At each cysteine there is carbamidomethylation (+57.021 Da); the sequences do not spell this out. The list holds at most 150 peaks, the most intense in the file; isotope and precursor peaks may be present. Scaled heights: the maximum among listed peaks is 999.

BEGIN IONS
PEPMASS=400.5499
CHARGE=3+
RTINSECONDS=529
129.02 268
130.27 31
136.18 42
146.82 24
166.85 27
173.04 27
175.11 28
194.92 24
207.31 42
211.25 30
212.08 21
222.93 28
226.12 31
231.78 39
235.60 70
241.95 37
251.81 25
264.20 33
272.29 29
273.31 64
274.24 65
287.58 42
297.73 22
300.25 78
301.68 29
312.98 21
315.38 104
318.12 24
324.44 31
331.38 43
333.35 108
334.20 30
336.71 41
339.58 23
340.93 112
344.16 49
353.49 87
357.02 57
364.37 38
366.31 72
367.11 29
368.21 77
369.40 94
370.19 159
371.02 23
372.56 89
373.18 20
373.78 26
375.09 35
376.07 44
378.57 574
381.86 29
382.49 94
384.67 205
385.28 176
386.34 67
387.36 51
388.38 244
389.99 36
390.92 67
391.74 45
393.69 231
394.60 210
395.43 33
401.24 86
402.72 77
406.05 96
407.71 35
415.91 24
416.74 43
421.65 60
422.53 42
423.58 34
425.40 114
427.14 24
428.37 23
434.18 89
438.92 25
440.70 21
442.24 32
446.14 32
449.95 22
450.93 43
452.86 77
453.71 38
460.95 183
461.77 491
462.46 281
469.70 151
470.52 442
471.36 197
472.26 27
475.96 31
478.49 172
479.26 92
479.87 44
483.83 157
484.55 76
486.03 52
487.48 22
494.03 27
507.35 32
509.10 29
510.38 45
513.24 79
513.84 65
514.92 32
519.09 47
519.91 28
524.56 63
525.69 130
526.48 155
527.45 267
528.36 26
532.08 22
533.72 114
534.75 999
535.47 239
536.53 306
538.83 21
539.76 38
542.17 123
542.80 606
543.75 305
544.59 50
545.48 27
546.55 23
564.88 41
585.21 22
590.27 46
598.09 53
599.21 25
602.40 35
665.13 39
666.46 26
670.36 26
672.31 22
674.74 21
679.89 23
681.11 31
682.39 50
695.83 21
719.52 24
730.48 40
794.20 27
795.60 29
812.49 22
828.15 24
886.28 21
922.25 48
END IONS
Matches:
#1 MKENVKHWK, probability 0.95
Mods: none | Formula: C54H86N16O13S | Monoisotopic mass: 1198.6281 Da | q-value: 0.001 | Order not shown by the fragments: K2-E3, N4-K6
Annotated peaks: 129.02: y1-H2O, 333.35: y2, 406.05: y6 2+, 425.40: b7-H2O 2+, 434.18: b7 2+, 461.77: y7-H2O 2+, 470.52: y7 2+ or y3, 527.45: b8 2+, 534.75: y8 2+, 730.48: b6

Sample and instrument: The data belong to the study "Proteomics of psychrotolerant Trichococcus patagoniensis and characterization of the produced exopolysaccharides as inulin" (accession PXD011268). This one is from Trichococcus patagoniensis. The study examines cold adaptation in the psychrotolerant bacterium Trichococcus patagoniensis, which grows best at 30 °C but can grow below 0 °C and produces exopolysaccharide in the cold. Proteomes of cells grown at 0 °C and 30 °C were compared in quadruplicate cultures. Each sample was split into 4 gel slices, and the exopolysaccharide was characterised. Recorded for this sample: strain: DSM 18806T; material: cells; treatment: growth at 30 °C; extract: French press lysate, in-gel tryptic digest; fraction: gel slice b. Digestion: trypsin. Which instrument and fragmentation? LTQ Orbitrap and CID. The fragment scans are low resolution (about ±0.5 m/z).